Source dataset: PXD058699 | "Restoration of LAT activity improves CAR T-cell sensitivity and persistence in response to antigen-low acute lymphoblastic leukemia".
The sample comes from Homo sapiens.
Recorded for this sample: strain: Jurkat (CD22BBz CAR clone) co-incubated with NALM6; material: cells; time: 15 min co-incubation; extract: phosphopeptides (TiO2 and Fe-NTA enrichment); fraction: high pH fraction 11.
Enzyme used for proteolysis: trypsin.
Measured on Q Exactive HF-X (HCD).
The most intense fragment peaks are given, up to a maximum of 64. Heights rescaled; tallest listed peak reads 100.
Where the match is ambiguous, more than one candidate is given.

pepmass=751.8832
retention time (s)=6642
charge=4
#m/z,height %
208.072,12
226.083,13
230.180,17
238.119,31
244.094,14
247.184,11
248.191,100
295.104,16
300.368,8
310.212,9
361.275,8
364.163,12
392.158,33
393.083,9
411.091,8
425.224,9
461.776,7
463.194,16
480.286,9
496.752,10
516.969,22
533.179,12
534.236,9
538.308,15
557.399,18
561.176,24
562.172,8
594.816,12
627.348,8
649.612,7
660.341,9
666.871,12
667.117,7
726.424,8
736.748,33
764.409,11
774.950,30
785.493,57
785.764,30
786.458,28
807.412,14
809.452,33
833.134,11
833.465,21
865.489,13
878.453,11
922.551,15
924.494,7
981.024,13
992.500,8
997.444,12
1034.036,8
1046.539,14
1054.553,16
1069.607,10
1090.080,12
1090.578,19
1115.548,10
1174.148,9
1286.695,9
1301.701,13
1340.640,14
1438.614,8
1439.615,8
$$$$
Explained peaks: 226.083 = b2-18, 230.180 = y2-18, 244.094 = b2, 248.191 = y2, 310.212 = internal-PVL, 361.275 = y3, 393.083 = b3-18, 411.091 = b3, 425.224 = internal-PMPV, 461.776 = y8(2+), 480.286 = internal-PPTAL, 516.969 = y14(3+), 538.308 = internal-PMPVL, 557.399 = y5, 561.176 = b5-18, 627.348 = internal-PPTALF, 660.341 = internal-PDR[+6.0201]EGV, 726.424 = y13(2+), 736.748 = y20(3+), 774.950 = y14(2+), 785.493 = y7, 785.764 = y21(3+), 809.452 = y22(3+), 833.134 = y23(3+), 833.465 = y23(3+)+i, 865.489 = y24(3+), 922.551 = y8, 1069.607 = y9, 1438.614 = b13-18, 1439.615 = b13-17
Peptide: ENS[+79.9663]PAAFPDR[+6.0201]EGVPPTALFHPMPVLPK[+4.0251]
Conf.: almost certain
Next best: none close
Elemental formula: C128[13C]6H201[2H]4N34O40PS
Calculated mass: 3003.4963 Da
Precursor error: +2.5 ppm
Share of listed intensity explained: 57%
Protein: RNA polymerase II subunit A C-terminal domain phosphatase (CTDP1, Q9Y5B0)
Precursor neutral mass: 3003.504 Da
Stretches of unproven order: E1-N2, P8-V13, P15-L18, P21-M22, P23-V24, P26-K27